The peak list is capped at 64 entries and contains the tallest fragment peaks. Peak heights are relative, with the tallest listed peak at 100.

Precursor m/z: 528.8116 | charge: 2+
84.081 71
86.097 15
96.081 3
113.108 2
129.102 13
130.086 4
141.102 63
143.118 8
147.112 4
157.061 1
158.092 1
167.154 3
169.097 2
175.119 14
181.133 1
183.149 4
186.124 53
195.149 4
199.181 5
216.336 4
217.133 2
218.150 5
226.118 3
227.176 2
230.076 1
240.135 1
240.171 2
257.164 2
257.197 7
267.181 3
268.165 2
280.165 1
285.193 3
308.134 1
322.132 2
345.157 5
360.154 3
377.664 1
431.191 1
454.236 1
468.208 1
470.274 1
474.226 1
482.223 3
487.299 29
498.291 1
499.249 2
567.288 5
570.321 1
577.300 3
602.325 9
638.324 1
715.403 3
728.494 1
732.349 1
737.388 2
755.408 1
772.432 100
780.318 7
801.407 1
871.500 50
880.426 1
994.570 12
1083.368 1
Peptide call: (cam)-KVGIDNVVR
Reliability: 0.80
Alternative assignments: K(cam)VGIDNVVR (prob. 0.10)
Same sequence; the site is what is uncertain.
Protein: Titin (Ttn, A2ASS6); Protein positions: 20431-20439
Marked peaks, taking the likeliest candidate: 772.432 is y7, 84.081 is imm. K-NH3, 186.124 is b1, 871.500 is y8, 487.299 is y4, 86.097 is imm. L/I, 175.119 is y1, 602.325 is y5, 257.197 is a2, 715.403 is y6, 267.181 is b2-H2O, 285.193 is b2, 257.164 is y2-NH3, 268.165 is b2-NH3, 470.274 is y4-NH3, 158.092 is y1-NH3, 230.076 is internal DN, 755.408 is y7-NH3, 570.321 is b5

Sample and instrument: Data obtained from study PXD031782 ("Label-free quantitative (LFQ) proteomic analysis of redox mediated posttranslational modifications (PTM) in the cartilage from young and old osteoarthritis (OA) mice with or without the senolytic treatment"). Material from Mus musculus was analysed. Recorded for this sample: strain: C57BL/6; material: knee joint cartilage; health: osteoarthritis (anterior cruciate ligament transection). Digestion protease: trypsin. The mass spectrometer used for acquisition was Q Exactive HF.